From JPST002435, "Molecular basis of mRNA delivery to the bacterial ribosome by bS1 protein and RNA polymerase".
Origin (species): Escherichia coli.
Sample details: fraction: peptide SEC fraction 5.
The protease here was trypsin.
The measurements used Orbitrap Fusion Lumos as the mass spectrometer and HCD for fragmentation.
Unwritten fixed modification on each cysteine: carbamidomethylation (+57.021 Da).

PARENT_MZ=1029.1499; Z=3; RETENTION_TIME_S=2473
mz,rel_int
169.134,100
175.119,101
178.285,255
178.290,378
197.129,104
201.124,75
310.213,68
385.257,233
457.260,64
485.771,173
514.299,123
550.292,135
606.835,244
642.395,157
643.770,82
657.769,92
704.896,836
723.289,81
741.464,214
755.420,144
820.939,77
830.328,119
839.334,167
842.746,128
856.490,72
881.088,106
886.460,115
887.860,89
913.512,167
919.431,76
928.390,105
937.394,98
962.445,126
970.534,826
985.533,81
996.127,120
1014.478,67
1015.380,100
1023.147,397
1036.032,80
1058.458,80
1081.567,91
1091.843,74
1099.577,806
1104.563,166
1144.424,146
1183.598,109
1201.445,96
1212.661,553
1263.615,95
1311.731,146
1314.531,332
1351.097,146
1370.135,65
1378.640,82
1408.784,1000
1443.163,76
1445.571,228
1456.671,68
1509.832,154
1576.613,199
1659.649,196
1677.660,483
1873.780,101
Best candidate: VTEDDCGTHEGIMMTPVIEGGDVKEPLR
ID confidence: very strong
Close rivals: none found
Mods: only the fixed ones
Precursor mass error: +2.5 ppm
Bond coverage: 24 of 27
Protein match: DNA-directed RNA polymerase subunit beta' (rpoC, P0A8T8)
Protein's organism: Escherichia coli
Precursor neutral mass: 3084.428 Da
Cleavage: one end was not made by the enzyme
Fragment matches:
* 175.119 = y1
* 385.257 = y3
* 514.299 = y4
* 642.395 = y5
* 741.464 = y6
* 856.490 = y7
* 913.512 = y8
* 457.260 = y8++
* 970.534 = y9
* 485.771 = y9++
* 1099.577 = y10
* 550.292 = y10++
* 1212.661 = y11
* 606.835 = y11++
* 1311.731 = y12
* 1408.784 = y13
* 704.896 = y13++
* 1509.832 = y14
* 755.420 = y14++
* 820.939 = y15++
* 886.460 = y16++
* 1036.032 = y19++
* 1104.563 = y20++
* 1183.598 = y22++
* 1263.615 = y23++
* 1378.640 = y25++
* 919.431 = y25+++
* 1443.163 = y26++
* 962.445 = y26+++
* 996.127 = y27+++
* 201.124 = b2
* 1015.380 = b9
* 1144.424 = b10
* 1201.445 = b11
* 1314.531 = b12
* 657.769 = b12++
* 1445.571 = b13
* 723.289 = b13++
* 1576.613 = b14
* 1677.660 = b15
* 839.334 = b15++
* 887.860 = b16++
* 1873.780 = b17
* 937.394 = b17++
* 1058.458 = b19++
* 1351.097 = b25++
* 1081.567 = y10-H2O
* 1370.135 = y25-NH3++
* 1659.649 = b15-H2O
* 830.328 = b15-H2O++
* 928.390 = b17-H2O++
* 1023.147 = parent-H2O+++
* 169.134 = int(PV-CO)
* 197.129 = int(PV)
* 310.213 = int(PVI)